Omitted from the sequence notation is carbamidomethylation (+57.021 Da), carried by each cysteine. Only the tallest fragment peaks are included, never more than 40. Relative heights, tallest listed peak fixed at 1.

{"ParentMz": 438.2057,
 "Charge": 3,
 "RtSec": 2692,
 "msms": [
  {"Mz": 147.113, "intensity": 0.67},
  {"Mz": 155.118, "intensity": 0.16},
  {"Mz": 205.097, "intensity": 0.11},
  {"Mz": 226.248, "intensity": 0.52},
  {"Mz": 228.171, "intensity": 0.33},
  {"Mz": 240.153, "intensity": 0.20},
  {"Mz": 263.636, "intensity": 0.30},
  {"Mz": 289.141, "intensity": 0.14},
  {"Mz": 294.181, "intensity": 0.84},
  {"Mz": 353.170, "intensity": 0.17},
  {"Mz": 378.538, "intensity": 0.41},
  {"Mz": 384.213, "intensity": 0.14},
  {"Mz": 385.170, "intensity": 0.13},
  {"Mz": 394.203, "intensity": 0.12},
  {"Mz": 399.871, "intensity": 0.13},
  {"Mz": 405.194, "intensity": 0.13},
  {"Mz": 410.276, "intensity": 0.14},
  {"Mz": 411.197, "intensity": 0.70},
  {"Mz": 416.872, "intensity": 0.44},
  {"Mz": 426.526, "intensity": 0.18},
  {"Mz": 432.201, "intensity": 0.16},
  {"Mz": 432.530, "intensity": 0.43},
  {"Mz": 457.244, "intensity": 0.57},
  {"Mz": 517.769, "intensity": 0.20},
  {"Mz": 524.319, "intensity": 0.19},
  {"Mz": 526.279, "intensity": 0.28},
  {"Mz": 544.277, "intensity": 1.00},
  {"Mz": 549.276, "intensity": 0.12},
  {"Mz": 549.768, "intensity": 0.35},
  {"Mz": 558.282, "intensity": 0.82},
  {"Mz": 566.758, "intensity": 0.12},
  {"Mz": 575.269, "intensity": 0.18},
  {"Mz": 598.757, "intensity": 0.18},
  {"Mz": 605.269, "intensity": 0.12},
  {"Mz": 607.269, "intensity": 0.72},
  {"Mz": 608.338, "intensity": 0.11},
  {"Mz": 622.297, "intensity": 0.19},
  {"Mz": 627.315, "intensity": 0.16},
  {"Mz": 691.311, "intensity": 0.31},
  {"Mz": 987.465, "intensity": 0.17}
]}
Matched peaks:
- y1, 147.113
- y2, 294.181
- y3, 457.244
- y4, 544.277
- y5, 691.311
- y9++, 607.269
- b2, 228.171
- b5, 622.297
- b6++, 385.170
- y4-H2O++, 263.636
- y5-CH4SO, 627.315
- y8-H3PO4, 987.465
- y9-H3PO4++, 558.282
- y9-CH4SO++, 575.269
- y9-NH3++, 598.757
- b4-H3PO4, 410.276
- b5-H3PO4, 524.319
- b5-NH3, 605.269
- p-CH4SO+++, 416.872
- p-H2O+++, 432.201
- p-NH3+++, 432.530
Peptide call: VKS[+79.9663]INM[+15.9949]SYFK
Assignment confidence: firm
Runners-up: nothing close
Formula: C56H90N13O19PS; Neutral mass: 1311.595 Da; Order not shown by the fragments: S3-N5

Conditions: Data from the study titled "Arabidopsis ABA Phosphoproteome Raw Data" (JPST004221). The sample material stems from Arabidopsis thaliana. Experimental condition: strain: Col-0; genotype: wild type; material: root; treatment: abscisic acid (ABA); dose: 50 µM; time: 0 min; extract: phosphopeptide enrichment (HAMMOC). The peptides come from proteins digested with trypsin. How were the spectra acquired? On Q Exactive, using HCD.